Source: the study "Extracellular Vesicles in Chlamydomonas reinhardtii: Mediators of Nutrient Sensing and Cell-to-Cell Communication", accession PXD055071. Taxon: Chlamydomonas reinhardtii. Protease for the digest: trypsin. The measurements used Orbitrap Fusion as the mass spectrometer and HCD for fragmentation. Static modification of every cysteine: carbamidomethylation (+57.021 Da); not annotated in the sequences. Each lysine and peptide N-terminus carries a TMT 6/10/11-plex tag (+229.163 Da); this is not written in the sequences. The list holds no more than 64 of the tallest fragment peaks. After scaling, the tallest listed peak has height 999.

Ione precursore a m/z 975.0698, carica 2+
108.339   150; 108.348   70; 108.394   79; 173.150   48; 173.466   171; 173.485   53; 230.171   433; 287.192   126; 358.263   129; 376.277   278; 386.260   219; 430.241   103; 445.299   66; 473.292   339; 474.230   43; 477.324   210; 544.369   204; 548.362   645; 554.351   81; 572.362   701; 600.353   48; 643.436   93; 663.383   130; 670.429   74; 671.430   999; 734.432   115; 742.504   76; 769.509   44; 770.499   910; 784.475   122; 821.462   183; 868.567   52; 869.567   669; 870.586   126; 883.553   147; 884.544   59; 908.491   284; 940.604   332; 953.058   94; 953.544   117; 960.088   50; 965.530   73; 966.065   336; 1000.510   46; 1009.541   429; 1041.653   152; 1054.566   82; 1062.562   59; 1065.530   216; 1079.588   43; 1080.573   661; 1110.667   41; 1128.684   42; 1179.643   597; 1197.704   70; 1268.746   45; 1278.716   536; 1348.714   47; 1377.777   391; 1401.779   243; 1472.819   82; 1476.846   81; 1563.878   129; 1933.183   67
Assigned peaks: y1 376.277; y2 477.324; y3 548.362; y4 663.383; y5 734.432; y6 821.462; y7 908.491; y8 1009.541; y9 1080.573; y10 1179.643; y11 1278.716; y12 1377.777; y13 1476.846; y14 1563.878; b1 287.192; b2 386.260; b3 473.292; b4 572.362; b5 671.430; b6 770.499; b7 869.567; b8 940.604; b9 1041.653; b10 1128.684; b13 1401.779; b14 1472.819; y9-H2O 1062.562; b4-H2O 554.351; b10-H2O 1110.667; b11-H2O 1197.704; b12-H2O 1268.746; a2 358.263; a3 445.299; a4 544.369; a5 643.436; a6 742.504; parent-H2O++ 966.065; cleaved tag 230.171
Peptide call: GVSVVVVATSSADATK
Confidence: 99%
Molecular formula: C79[13C]8H151N19[15N]2O28; Precursor error: +0.2 ppm; Residues the ladder does not order: none